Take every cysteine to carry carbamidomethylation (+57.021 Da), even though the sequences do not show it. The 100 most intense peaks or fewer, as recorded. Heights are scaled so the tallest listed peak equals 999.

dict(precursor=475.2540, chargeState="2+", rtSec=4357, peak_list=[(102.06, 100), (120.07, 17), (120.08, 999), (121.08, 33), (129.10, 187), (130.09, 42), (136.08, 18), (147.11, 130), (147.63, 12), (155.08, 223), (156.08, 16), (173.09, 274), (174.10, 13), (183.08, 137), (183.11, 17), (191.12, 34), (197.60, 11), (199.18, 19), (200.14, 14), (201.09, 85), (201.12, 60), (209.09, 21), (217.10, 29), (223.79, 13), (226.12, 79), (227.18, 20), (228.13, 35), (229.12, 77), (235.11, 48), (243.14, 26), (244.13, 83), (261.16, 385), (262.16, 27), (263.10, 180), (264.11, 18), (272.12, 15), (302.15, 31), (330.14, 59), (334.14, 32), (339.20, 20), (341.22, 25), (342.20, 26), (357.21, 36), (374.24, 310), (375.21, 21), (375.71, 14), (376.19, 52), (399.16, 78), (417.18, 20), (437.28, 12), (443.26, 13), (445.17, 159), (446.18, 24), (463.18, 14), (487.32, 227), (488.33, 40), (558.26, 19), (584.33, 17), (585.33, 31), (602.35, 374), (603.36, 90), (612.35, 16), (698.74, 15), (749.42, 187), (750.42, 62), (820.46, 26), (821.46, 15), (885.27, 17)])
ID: EAFDILNK (secure)
Theoretical neutral mass: 948.4916 Da | Matched intensity: 87% | Bond coverage: 7 of 7 | Protein: PCI domain-containing protein (RvY_16033-1, A0A1D1W4U8) | Residues: 19-26 | Taxon: Ramazzottius varieornatus | Precursor neutral mass: 948.493 Da | Residues whose order the peaks leave open: none
Interpreted peaks:
147.11  y1
261.16  y2
374.24  y3
487.32  y4
602.35  y5
749.42  y6
375.21  y6²⁺
820.46  y7
201.09  b2
463.18  b4
129.10  y1-H2O
130.09  y1-NH3
243.14  y2-H2O
244.13  y2-NH3
357.21  y3-NH3
585.33  y5-NH3
183.08  b2-H2O
330.14  b3-H2O
445.17  b4-H2O
558.26  b5-H2O
102.06  a1
173.09  a2
199.18  internal IL-CO
200.14  internal LN-CO
201.12  internal DI-CO
227.18  internal IL
228.13  internal LN
229.12  internal DI
235.11  internal FD-CO
263.10  internal FD
334.14  internal AFD
341.22  internal ILN
342.20  internal DIL
376.19  internal FDI
120.08  imm. F
121.08  imm. F iso1
174.10  a2 iso1
262.16  y2 iso1
264.11  internal FD iso1
375.71  y6²⁺ iso1
446.18  b4-H2O iso1
488.33  y4 iso1
603.36  y5 iso1
750.42  y6 iso1
821.46  y7 iso1

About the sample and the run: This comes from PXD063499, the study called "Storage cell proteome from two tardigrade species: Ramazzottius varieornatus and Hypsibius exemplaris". The study covers Ramazzottius varieornatus and Hypsibius exemplaris. Recorded for this sample: material: storage cells; treatment: starved 48 h. The peptides result from digestion with trypsin. Instrument: Orbitrap Exploris 480; fragmentation: HCD.